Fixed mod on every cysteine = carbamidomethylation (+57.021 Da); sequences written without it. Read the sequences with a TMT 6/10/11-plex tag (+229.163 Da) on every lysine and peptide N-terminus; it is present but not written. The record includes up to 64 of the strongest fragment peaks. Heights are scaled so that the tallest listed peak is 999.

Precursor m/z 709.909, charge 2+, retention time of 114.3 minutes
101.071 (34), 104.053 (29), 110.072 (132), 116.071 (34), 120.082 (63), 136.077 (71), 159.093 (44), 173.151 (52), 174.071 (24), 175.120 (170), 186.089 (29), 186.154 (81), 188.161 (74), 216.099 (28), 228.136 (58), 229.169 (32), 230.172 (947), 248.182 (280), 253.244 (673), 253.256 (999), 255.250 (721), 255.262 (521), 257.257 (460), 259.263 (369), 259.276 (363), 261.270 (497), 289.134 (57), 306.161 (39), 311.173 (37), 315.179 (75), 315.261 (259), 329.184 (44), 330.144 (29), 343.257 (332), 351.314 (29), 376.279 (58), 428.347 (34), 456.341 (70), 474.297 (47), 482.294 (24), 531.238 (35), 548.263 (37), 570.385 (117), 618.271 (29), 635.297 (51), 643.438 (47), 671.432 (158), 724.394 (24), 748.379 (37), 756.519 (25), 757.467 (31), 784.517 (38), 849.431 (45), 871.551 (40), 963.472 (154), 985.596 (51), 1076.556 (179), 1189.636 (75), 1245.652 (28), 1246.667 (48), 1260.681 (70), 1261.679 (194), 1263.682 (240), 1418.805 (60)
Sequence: LINTLSGGQMR [99%]
Modifications: only the fixed ones
Chemical formula: C57[13C]4H108N17[15N]O18S
Intensity explained: 33%
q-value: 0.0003
From protein: ABC transporter domain-containing protein (MGAL_10B082804, A0A8B6H0A9)
Species: Mytilus galloprovincialis
Neutral mass: 1417.803 Da
Order taken from the database: none
Annotation:
230.17: intact tag
343.26: b1
315.26: a1
1076.56: y10
175.12: y1
671.43: b4
963.47: y9
570.39: b3
456.34: b2
1418.81: precursor
289.13: y2-NH3
985.60: b8
635.30: y6
643.44: a4
849.43: y8
329.18: internal INT
871.55: b6
306.16: y2
784.52: b5
748.38: y7
311.17: internal INT-H2O
548.26: y5
531.24: y5-NH3
101.07: imm Q
428.35: a2
618.27: y6-NH3
104.05: imm M
330.14: internal SGGQ
756.52: a5

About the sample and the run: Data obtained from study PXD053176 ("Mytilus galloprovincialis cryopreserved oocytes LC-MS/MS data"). Derived from Mytilus galloprovincialis. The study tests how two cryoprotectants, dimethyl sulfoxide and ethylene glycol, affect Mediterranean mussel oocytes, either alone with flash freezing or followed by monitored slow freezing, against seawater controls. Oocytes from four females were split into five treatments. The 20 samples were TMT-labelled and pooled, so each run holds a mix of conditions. Recorded for this sample: material: oocytes; multiplexed conditions: seawater control, DMSO 1.5 M, ethylene glycol 1.5 M, each cryoprotectant with flash freezing or monitored slow freezing; fraction: 8. The peptides result from digestion with trypsin. Acquisition instrument: LTQ Orbitrap Elite.